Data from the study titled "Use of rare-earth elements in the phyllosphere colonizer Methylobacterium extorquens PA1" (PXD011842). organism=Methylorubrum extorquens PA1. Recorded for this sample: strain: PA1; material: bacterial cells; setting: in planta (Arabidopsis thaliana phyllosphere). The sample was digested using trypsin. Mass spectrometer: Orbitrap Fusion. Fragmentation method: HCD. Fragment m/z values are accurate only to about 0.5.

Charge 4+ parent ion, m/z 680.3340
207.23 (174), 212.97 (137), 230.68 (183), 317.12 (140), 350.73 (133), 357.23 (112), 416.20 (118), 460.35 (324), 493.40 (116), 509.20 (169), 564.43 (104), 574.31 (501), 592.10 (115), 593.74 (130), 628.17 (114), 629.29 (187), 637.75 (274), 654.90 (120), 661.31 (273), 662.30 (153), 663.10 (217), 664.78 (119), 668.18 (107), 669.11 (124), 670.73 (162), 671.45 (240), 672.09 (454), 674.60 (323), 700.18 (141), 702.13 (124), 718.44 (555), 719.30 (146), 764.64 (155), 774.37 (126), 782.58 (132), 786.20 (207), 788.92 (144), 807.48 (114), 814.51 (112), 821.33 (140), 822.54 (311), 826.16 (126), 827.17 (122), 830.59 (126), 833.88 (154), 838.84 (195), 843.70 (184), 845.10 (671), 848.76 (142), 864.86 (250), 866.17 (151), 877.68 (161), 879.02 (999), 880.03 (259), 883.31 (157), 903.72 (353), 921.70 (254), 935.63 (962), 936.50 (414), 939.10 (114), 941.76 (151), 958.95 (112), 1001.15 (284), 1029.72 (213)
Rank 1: DAGLEEREISNDRTGIIMGSGGPSTR [almost certain]
Formula: C109H184N36O43S; Calculated mass: 2717.3039 Da; Share of listed intensity explained: 39%; Measured neutral mass: 2717.307 Da
Fragment ions:
357.23,b4
460.35,y4
574.31,y6
661.31,y7
662.30,y7 iso1
718.44,y8
719.30,y8 iso1
822.54,b15++
845.10,y24+++
879.02,b16++
935.63,b17++
1001.15,b18++
1029.72,b19++